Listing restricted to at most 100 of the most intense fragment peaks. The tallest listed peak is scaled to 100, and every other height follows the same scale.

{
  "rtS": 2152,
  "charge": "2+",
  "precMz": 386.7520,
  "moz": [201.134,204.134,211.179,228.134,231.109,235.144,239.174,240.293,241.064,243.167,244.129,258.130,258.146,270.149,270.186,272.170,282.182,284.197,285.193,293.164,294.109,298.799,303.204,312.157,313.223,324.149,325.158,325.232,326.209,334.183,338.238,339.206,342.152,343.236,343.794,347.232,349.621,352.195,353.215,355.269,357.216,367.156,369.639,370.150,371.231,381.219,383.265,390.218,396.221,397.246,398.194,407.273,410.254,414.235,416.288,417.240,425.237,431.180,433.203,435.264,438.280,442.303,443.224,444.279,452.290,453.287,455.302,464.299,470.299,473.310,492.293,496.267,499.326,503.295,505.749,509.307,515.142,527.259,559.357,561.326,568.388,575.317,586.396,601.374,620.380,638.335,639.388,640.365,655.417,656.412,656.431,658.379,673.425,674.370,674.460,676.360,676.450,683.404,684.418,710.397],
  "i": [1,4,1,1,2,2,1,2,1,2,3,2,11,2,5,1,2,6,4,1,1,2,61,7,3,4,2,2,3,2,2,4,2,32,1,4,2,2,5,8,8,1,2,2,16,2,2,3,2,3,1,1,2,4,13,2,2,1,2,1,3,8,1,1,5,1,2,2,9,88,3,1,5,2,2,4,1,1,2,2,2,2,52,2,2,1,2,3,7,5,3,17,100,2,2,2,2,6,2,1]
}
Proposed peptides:
1. VSIGIVGK [99%]
PTMs: none
Backbone bonds with an ion: 6 of 7
From protein: Proteasome subunit alpha type-1 (PSMA1, P25786)
Stretches of unproven order: G7-K8
Peak identities: y7 at 673.425; y5 at 473.310; y3 at 303.204; y6 at 586.396; SIGI internal at 371.231; y4 at 416.288; SIG internal at 258.146; b5 at 470.299; a5 at 442.303; b4 at 357.216; y7-H2O at 655.417; IGI internal at 284.197; b5-H2O at 452.290; b4-H2O at 339.206; y3-H2O at 285.193; y2 at 204.134; b3-H2O at 282.182; IGIV internal at 383.265

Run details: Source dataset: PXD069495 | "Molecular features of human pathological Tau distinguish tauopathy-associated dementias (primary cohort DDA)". Sample organism: Homo sapiens. The sample: material: cerebral cortex; clinical group: Alzheimer disease; extract: sarkosyl-insoluble fraction. Digestion protease: trypsin. Instrument for these spectra: timsTOF Pro.